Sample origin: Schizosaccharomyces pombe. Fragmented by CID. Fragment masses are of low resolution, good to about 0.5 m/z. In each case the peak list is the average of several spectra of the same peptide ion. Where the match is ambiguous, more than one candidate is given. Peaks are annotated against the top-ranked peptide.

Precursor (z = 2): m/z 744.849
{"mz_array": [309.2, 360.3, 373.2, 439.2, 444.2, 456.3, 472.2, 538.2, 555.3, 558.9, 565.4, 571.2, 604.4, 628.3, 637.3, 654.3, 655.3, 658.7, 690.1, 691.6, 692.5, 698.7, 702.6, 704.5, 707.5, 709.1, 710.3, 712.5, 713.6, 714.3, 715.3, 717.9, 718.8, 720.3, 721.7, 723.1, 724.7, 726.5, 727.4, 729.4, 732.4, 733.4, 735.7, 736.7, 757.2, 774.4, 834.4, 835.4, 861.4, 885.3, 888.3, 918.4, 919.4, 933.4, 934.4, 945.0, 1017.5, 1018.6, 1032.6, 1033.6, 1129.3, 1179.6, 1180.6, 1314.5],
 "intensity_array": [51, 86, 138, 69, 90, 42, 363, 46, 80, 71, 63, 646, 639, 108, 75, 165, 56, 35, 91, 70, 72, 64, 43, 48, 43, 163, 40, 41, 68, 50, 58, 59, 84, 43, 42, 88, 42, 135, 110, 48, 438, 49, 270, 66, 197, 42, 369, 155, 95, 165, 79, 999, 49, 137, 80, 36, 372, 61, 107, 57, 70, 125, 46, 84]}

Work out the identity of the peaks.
{"y4": 360.3, "b4": 373.2, "a5": 444.2, "b5": 472.2, "y11++": 558.9, "b6": 571.2, "y6": 604.4, "b7": 628.3, "y7-NH3": 715.3, "a8": 729.4, "y7": 732.4, "y7 13C": 733.4, "p-H2O++": 735.7, "b8": 757.2, "y8": 861.4, "b9": 885.3, "y9": 918.4, "y9 13C": 919.4, "y10": 1017.5, "y10 13C": 1018.6, "b14": 1314.5}

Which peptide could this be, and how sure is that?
{"C[Pyro-carbamidomethyl]TGAVVGEQPFGGAR": "high, 99%"}

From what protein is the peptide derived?
Probable delta-1-pyrroline-5-carboxylate dehydrogenase (SPBC24C6.04, O74766), residues 495 to 509.

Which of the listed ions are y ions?
y4, y6, y7, y8, y9, y10 and y11.

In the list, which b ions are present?
b4, b5, b6, b7, b8, b9 and b14.